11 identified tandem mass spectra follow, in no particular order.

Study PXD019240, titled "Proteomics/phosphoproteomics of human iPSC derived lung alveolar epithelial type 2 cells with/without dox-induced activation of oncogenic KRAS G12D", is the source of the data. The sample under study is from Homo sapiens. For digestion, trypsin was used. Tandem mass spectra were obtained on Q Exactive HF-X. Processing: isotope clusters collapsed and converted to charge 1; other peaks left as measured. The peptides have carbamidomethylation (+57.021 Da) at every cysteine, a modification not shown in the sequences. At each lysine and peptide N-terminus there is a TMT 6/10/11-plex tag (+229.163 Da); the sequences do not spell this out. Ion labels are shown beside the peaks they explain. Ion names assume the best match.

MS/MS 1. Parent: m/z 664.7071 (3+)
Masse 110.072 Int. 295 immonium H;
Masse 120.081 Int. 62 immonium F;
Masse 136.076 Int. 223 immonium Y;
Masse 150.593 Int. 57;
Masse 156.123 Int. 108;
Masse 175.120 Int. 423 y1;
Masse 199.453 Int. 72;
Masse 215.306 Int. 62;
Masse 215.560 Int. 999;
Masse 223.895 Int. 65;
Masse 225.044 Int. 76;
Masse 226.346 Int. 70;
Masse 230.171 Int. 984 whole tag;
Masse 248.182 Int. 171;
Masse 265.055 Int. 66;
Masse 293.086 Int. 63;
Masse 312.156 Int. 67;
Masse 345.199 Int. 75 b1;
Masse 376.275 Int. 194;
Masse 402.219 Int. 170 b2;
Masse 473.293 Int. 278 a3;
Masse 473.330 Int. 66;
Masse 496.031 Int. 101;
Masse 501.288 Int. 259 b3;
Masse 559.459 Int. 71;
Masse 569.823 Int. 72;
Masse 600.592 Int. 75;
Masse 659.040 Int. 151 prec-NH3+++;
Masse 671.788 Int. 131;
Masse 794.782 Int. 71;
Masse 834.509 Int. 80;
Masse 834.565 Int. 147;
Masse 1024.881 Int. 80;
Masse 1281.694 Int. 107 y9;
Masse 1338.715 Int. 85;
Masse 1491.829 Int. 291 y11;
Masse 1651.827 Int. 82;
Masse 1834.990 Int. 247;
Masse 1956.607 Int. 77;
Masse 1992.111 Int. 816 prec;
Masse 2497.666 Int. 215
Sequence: DGVPIGYKGSTFHR, 0.90
Modifications: only the fixed ones | Species: Homo sapiens

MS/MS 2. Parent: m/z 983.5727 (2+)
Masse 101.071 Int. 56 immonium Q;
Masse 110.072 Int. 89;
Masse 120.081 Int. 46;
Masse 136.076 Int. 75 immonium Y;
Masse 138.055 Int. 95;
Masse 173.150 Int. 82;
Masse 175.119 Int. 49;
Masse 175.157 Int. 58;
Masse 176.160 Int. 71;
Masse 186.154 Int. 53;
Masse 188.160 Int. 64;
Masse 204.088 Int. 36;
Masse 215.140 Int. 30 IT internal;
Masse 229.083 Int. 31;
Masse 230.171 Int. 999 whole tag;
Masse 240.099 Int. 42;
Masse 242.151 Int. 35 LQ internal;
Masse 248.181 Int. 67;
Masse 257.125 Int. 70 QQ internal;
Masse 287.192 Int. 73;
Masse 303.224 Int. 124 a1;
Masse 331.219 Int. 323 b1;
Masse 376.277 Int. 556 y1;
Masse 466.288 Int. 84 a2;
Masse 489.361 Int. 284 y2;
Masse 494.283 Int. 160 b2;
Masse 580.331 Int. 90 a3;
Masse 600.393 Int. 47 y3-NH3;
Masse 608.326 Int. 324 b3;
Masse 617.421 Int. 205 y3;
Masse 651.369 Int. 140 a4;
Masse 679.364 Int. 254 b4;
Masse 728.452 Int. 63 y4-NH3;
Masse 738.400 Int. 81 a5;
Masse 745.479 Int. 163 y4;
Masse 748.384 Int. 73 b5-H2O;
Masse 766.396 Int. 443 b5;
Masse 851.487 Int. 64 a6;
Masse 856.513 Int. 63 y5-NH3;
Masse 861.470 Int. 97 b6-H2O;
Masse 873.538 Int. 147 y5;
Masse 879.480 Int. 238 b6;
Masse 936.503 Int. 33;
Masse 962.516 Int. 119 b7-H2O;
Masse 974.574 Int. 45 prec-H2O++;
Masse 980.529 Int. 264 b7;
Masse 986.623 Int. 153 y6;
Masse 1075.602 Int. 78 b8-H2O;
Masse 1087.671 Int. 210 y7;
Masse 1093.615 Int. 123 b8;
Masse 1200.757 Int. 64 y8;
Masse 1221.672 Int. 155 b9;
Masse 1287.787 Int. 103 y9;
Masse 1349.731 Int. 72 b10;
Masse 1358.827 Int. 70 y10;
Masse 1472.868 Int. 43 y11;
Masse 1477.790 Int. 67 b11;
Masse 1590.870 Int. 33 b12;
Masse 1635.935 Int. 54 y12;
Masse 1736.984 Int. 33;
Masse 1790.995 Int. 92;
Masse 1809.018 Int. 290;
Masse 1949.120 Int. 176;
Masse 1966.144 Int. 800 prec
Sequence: TYNASITLQQQLK, 0.99
Modifications: only the fixed ones | Species: Homo sapiens

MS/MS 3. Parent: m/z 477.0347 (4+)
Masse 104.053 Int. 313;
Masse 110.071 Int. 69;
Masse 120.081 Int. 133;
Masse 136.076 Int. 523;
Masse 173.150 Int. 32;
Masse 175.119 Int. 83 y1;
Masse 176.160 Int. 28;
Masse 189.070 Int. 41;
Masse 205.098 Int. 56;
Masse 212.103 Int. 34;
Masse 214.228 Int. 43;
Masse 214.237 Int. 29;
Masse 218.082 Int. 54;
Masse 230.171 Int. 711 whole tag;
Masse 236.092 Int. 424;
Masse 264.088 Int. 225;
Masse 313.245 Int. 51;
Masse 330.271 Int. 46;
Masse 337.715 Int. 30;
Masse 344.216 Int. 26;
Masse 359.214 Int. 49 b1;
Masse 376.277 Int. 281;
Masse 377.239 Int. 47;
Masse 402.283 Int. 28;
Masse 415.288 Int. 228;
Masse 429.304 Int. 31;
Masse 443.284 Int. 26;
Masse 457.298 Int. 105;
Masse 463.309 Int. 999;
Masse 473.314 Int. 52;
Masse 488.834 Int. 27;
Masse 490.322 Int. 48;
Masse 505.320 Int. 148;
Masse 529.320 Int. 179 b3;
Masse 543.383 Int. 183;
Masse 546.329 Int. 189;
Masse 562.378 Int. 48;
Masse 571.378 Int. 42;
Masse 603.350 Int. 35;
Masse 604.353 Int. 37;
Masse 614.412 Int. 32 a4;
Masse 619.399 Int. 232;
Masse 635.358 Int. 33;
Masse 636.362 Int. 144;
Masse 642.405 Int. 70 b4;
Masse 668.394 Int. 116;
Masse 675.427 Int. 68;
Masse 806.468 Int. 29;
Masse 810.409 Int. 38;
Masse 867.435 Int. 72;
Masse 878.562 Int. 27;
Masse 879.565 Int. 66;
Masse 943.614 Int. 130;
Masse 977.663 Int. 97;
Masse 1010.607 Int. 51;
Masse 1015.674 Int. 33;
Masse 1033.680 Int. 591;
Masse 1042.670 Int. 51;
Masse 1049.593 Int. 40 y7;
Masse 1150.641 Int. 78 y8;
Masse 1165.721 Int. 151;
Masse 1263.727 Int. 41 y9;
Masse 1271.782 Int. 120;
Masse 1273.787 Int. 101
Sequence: EIGILTTNKNTSR, 0.90
Modifications: only the fixed ones

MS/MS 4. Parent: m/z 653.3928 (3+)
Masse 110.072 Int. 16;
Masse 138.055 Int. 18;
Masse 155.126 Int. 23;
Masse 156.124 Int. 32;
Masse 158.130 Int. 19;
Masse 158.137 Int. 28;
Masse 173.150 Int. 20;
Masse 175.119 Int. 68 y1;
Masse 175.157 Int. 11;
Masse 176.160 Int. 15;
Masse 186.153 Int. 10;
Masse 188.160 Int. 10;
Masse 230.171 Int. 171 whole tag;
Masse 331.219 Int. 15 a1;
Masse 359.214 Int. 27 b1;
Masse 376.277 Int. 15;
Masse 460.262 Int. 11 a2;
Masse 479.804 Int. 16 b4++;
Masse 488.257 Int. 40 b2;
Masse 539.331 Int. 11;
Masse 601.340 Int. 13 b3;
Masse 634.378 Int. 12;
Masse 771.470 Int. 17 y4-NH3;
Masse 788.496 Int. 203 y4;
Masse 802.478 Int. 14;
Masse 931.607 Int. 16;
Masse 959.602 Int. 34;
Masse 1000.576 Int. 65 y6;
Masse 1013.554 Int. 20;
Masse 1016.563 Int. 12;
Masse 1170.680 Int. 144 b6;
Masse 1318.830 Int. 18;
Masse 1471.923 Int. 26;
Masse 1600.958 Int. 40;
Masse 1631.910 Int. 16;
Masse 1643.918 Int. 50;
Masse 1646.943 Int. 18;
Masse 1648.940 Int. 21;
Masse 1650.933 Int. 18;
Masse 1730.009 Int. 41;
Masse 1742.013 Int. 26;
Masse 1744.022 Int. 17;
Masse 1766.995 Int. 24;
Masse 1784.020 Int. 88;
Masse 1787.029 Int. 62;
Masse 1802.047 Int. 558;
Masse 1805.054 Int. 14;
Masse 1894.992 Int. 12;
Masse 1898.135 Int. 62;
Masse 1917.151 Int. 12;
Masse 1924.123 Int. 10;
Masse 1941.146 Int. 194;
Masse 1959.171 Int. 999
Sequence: EELKPDQKQR, 0.99
Modifications: only the fixed ones | Species: Homo sapiens

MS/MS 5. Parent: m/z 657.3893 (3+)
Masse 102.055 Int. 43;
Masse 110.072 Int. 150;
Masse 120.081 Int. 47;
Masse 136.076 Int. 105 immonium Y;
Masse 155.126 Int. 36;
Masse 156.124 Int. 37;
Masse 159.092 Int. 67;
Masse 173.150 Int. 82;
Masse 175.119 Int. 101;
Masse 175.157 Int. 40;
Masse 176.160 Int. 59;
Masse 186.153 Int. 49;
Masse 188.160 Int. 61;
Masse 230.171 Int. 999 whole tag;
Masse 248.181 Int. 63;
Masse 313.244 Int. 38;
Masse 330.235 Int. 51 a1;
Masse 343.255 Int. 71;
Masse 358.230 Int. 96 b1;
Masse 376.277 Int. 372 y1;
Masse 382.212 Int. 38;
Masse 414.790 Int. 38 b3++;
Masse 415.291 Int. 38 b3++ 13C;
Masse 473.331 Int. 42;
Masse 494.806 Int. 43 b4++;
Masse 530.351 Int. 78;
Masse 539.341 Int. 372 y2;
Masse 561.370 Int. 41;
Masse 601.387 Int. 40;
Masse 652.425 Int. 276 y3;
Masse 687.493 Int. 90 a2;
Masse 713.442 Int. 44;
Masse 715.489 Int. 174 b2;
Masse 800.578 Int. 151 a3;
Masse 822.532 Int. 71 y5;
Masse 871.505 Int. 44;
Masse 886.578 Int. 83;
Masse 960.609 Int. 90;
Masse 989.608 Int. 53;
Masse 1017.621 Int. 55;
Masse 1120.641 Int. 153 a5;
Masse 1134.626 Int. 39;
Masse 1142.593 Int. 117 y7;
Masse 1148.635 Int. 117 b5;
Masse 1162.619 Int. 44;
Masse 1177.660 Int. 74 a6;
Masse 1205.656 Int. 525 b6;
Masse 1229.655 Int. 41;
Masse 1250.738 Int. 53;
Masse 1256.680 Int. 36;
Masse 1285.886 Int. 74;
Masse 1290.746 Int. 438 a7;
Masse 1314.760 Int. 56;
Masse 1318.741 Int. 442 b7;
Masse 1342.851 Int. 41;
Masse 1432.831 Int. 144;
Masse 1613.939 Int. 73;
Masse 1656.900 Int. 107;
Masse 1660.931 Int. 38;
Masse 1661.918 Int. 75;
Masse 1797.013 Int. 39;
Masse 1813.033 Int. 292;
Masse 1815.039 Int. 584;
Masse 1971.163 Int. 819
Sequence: QKICCGIIYK, 0.99
Modifications: only the fixed ones | Species: Homo sapiens

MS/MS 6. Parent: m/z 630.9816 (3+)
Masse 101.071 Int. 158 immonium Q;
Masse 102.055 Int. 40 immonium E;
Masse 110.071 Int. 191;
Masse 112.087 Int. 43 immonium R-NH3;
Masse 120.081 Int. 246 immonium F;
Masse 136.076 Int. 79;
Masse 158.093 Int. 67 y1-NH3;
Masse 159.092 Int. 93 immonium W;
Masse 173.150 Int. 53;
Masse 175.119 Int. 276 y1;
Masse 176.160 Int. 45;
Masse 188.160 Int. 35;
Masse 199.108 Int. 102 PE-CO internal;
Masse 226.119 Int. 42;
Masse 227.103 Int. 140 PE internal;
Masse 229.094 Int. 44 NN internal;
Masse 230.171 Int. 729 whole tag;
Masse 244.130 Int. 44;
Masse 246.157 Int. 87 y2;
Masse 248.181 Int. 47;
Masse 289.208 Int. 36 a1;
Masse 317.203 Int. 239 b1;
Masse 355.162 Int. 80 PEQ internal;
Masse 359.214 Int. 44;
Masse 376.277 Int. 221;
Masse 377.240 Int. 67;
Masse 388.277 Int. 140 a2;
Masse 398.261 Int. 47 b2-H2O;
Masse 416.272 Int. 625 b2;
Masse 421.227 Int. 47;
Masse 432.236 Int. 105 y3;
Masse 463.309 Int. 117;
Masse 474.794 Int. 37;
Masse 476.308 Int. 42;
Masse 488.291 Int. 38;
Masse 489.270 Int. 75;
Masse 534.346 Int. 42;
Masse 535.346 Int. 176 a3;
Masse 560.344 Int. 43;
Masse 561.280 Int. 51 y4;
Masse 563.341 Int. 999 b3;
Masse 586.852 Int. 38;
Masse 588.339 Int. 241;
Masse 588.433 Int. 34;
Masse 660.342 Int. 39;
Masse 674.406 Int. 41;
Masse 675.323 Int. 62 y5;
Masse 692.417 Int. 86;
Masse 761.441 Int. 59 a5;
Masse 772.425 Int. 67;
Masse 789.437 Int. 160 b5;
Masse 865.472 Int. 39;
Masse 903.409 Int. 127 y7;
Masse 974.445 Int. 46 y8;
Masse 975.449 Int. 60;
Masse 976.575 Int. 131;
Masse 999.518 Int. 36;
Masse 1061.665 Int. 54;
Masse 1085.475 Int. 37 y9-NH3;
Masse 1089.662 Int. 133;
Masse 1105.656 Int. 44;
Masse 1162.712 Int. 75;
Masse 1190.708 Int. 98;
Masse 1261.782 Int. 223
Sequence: SVFPEQANNNEWAR, 0.99
Modifications: only the fixed ones | Species: Homo sapiens

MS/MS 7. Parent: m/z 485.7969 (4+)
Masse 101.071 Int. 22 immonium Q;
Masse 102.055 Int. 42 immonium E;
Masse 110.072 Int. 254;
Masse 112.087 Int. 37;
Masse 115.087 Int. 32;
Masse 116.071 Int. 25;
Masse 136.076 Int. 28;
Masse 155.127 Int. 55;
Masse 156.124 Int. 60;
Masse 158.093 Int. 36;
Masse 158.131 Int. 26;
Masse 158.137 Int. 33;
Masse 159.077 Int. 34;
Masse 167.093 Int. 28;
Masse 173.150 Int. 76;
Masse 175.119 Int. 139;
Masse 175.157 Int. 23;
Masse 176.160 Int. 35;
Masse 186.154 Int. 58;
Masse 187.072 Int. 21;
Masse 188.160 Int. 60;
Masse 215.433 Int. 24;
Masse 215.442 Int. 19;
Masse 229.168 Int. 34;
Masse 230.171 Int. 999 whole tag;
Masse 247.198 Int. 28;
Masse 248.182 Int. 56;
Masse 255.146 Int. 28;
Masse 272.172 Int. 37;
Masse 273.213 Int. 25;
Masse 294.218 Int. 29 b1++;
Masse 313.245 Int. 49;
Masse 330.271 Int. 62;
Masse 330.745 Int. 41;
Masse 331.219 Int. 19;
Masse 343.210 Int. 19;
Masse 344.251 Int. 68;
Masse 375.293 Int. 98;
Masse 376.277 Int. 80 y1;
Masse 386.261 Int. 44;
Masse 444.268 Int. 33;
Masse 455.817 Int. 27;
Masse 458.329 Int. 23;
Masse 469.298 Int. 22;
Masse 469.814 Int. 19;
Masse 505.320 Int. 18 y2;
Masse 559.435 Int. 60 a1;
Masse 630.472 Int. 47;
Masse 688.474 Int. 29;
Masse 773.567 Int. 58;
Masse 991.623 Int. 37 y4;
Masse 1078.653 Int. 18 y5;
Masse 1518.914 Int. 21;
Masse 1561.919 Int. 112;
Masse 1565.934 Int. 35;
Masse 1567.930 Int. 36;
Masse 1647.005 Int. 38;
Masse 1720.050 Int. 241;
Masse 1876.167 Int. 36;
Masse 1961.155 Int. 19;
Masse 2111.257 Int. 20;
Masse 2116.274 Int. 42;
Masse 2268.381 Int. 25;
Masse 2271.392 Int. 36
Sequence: KQM(+15.99)SKEEK, 0.90
Modifications: oxidation on M3 | Species: Homo sapiens

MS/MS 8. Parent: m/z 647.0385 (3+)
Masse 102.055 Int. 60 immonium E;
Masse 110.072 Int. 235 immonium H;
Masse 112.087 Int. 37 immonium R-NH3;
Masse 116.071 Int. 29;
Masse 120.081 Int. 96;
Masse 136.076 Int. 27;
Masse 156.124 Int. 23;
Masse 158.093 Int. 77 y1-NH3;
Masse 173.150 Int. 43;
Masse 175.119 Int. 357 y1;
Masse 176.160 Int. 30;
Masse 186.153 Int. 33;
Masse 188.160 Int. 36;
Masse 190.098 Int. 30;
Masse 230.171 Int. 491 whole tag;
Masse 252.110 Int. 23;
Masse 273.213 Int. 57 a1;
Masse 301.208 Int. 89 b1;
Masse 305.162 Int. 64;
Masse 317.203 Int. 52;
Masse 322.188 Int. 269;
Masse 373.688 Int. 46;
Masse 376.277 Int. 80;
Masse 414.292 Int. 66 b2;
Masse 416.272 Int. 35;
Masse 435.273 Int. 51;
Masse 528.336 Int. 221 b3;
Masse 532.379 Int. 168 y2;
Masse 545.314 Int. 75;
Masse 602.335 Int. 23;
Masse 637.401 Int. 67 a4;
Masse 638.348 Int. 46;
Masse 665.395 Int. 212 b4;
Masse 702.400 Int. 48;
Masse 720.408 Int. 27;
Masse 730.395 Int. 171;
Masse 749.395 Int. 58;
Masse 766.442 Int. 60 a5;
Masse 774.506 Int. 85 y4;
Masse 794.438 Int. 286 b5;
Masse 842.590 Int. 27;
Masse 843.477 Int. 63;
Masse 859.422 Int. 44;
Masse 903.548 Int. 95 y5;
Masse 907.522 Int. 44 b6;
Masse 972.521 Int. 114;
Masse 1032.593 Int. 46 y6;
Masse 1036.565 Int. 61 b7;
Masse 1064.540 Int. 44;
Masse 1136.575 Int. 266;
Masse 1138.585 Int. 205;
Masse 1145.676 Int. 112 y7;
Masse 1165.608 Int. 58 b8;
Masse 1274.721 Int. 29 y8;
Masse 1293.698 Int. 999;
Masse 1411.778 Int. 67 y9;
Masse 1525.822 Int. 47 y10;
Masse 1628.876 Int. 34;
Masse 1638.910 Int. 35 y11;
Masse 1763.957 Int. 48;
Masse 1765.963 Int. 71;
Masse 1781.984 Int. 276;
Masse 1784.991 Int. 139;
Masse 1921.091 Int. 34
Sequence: ALNHEIEELEKR, 0.99
Modifications: only the fixed ones | Species: Homo sapiens

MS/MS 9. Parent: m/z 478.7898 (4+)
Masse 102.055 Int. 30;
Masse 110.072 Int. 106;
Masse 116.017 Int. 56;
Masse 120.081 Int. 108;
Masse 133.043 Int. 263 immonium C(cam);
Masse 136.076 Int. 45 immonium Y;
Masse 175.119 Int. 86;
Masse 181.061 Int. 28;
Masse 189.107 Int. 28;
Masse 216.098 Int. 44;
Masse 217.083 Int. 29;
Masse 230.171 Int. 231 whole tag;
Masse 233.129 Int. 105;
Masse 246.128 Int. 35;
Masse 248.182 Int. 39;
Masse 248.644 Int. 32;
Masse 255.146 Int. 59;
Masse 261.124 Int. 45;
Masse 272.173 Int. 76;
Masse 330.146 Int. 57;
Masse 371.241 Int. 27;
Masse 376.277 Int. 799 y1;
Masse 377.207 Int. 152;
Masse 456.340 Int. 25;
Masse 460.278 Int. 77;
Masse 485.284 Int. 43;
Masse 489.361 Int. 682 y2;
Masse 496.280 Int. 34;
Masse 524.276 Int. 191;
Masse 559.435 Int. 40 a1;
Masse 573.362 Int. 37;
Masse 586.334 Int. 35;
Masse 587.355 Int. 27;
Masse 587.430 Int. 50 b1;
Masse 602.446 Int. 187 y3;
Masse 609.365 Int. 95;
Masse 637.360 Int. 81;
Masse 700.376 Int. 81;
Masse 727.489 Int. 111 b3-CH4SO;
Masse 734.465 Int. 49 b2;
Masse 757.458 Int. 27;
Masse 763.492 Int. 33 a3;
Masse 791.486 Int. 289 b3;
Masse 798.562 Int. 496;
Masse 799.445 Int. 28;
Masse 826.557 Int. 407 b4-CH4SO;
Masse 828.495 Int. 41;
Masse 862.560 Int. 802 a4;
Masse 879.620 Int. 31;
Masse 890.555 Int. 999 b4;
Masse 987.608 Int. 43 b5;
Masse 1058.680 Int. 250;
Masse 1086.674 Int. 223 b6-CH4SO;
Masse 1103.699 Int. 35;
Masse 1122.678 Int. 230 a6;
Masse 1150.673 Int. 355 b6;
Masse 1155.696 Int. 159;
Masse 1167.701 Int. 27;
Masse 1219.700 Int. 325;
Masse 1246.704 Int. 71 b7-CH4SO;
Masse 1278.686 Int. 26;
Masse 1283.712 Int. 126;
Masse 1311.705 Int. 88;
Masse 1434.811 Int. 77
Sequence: KM(+15.99)GVPYCIIK, 0.99
Modifications: oxidation on M2 | Species: Homo sapiens

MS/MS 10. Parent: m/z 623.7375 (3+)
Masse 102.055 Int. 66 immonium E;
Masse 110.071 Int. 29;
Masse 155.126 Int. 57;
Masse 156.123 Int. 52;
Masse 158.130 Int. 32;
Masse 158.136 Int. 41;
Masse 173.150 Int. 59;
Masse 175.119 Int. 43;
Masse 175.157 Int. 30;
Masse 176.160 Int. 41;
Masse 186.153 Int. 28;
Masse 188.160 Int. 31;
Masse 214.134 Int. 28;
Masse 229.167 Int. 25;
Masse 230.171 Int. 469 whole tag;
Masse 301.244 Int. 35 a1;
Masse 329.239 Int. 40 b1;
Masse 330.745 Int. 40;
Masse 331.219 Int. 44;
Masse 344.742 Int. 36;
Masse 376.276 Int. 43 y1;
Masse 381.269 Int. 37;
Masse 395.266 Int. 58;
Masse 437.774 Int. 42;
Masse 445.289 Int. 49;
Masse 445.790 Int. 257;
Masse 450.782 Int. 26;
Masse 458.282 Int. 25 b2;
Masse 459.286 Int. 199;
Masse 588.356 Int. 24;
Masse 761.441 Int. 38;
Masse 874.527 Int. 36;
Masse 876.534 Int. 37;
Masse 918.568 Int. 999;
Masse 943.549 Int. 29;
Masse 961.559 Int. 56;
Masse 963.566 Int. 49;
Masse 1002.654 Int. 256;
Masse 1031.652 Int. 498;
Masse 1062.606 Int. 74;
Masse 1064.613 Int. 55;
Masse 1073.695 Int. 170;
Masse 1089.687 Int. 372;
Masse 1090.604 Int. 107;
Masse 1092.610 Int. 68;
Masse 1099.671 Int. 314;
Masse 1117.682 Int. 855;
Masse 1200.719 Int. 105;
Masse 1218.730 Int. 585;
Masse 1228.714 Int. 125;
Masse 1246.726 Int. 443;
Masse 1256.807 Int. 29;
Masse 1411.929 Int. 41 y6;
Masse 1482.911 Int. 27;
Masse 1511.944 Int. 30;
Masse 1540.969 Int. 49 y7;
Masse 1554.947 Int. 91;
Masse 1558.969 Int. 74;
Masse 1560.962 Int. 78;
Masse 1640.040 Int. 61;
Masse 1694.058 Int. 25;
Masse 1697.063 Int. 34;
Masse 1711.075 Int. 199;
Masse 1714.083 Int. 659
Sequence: VEGYKKTK, 0.90
Modifications: only the fixed ones | Species: Homo sapiens

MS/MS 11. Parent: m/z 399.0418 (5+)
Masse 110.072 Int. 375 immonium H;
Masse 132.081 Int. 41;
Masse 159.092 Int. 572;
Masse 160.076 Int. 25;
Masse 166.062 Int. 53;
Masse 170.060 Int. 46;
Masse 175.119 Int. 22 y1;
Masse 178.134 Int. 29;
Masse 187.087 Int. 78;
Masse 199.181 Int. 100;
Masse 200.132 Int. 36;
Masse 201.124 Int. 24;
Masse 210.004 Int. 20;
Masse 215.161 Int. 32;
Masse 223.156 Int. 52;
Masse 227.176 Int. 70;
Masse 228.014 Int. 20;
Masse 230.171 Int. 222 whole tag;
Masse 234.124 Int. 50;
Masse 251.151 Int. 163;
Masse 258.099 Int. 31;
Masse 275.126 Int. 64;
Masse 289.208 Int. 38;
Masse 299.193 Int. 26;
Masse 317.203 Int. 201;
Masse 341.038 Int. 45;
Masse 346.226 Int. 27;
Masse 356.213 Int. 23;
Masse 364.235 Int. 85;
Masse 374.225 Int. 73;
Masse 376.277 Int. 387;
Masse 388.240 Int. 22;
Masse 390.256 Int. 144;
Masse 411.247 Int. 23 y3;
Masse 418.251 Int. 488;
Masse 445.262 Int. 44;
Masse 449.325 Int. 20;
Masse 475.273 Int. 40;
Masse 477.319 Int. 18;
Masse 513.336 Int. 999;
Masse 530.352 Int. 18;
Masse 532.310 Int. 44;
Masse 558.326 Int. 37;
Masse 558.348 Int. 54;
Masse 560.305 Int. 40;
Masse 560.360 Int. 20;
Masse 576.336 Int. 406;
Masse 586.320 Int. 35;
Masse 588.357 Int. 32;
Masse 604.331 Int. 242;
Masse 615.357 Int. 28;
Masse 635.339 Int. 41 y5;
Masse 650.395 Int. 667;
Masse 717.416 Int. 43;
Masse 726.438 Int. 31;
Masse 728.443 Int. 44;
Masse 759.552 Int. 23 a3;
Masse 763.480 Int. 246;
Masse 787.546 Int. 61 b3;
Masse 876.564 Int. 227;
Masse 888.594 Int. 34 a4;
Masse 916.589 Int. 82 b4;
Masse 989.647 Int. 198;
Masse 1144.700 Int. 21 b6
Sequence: LSKELDLVSHHVR, 0.90
Modifications: only the fixed ones | Species: Homo sapiens